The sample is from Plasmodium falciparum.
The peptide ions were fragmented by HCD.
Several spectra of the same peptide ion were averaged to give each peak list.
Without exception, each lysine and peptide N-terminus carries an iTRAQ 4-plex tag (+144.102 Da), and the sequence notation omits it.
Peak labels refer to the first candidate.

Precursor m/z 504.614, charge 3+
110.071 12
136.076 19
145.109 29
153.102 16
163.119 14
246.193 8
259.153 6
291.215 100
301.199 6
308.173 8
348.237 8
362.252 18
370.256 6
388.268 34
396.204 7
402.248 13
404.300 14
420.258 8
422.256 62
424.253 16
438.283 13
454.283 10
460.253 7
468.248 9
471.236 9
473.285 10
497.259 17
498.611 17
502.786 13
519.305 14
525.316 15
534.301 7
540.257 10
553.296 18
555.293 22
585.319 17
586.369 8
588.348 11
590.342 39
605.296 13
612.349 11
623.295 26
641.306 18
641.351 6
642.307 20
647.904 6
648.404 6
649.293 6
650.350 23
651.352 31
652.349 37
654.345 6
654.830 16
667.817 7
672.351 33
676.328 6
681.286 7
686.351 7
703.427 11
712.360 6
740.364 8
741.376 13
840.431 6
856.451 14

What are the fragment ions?
y1 +K at 291.215, y2 +M at 422.256, y3 +Y at 585.319, y4 +S at 672.351, b1 +N at 259.153, b3 +IF at 519.305, b4 +A at 590.342, b5 +L at 703.427, y4-H2O at 654.345, y5-H2O++ at 396.204, precursor-H2O+++ at 498.611, H immonium at 110.071, Y immonium at 136.076, cleaved tag at 145.109

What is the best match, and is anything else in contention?
NIFALHSYMK [0.99]